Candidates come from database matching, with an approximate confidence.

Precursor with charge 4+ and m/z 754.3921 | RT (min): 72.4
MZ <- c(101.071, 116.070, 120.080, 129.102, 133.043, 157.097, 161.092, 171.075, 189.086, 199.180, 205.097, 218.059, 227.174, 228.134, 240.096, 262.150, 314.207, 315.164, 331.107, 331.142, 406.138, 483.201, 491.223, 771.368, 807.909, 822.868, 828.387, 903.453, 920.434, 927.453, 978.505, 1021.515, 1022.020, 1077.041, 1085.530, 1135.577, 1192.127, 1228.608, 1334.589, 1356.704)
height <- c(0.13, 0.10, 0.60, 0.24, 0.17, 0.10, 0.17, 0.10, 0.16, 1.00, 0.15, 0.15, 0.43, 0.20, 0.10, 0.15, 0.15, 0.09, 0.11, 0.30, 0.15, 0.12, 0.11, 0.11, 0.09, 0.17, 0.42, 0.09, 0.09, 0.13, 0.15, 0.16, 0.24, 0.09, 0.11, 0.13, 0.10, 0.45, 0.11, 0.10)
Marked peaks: 101.071 -> imm(Q), 133.043 -> imm(C(cam)), 161.092 -> int. ST-CO, 171.075 -> int. ST-H2O, 189.086 -> int. ST, 199.180 -> a2, 218.059 -> int. C[Carbamidomethyl]G, 227.174 -> b2, 228.134 -> int. VQ, 262.150 -> y2, 314.207 -> b3, 315.164 -> int. VQS, 331.142 -> int. C[Carbamidomethyl]GL, 406.138 -> int. STC[Carbamidomethyl]G, 807.909 -> y14²⁺, 903.453 -> y8, 920.434 -> y16-NH3²⁺, 978.505 -> y17²⁺, 1022.020 -> y18²⁺, 1077.041 -> y19-H2O²⁺, 1135.577 -> y20²⁺, 1192.127 -> y21²⁺, 1228.608 -> y11, 1356.704 -> y12
Leading candidate: LLSTC[Carbamidomethyl]GLVQSVELQ[Deamidated]EKPDLAESPKESR
Certainty: fair
Alternatives: LLSTC[Carbamidomethyl]GLVQSVELQEKPDLAESPKESR isolated at M+1 [speculative]
Source protein: Ribosomal RNA-processing protein 7 homolog A (RRP7A, Q9Y3A4) | Taxon: Homo sapiens

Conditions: The sample was taken from Homo sapiens. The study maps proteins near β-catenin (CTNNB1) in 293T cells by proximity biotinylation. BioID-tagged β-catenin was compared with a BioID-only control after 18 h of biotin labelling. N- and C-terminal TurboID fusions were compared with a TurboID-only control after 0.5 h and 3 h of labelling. Recorded for this sample: strain: HEK293T; material: cells, streptavidin pull-down of biotinylated proteins; treatment: biotin; dose: 500 µM biotin; time: 0.5 h biotin labelling; medium: DMEM with 10% fetal bovine serum. Protease for the digest: trypsin. MS2 spectra: HCD, acquired on LTQ Orbitrap Velos.